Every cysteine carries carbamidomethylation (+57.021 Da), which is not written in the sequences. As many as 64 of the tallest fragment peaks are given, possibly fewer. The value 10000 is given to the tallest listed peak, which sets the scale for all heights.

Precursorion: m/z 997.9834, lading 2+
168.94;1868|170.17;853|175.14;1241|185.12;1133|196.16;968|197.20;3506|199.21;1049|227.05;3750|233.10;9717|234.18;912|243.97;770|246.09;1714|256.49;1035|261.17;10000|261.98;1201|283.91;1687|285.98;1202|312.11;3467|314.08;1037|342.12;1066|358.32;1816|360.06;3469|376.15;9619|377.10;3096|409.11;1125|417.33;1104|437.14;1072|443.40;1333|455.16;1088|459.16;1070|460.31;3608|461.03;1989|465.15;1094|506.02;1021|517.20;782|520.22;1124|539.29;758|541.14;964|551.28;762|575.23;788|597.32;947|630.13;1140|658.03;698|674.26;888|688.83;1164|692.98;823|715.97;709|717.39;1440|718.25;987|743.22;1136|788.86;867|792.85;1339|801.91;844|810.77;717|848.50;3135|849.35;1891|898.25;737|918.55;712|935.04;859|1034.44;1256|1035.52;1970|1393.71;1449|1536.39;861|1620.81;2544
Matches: {"M[Oxidation]LDPEPYVGEMSAVTLAR": "99%"}
Formula: C86H139N21O29S2
Calculated monoisotopic mass: 1993.9489 Da
Mass error: +1.7 ppm
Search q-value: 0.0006
Observed mass: 1993.952 Da
Stretches of unproven order: M1-L2, P4-E5, P6-V8, G9-E10, S12-V14, T15-L16
Fragment ions: 175.14 (y1); 246.09 (y2); 460.31 (y4); 717.39 (y7); 848.50 (y8); 1034.44 (y10); 1393.71 (y13); 810.77 (y15++); 261.17 (b2); 376.15 (b3); 342.12 (y3-NH3); 455.16 (b4-H2O); 233.10 (a2); 377.10 (b3 isotope); 849.35 (y8 isotope)

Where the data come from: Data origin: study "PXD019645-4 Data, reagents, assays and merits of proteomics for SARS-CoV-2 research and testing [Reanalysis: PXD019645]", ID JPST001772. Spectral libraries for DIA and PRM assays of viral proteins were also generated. Cleaved with trypsin. For these measurements the instrument was Orbitrap Fusion Lumos. MS2 resolution: low (0.5 m/z tolerance).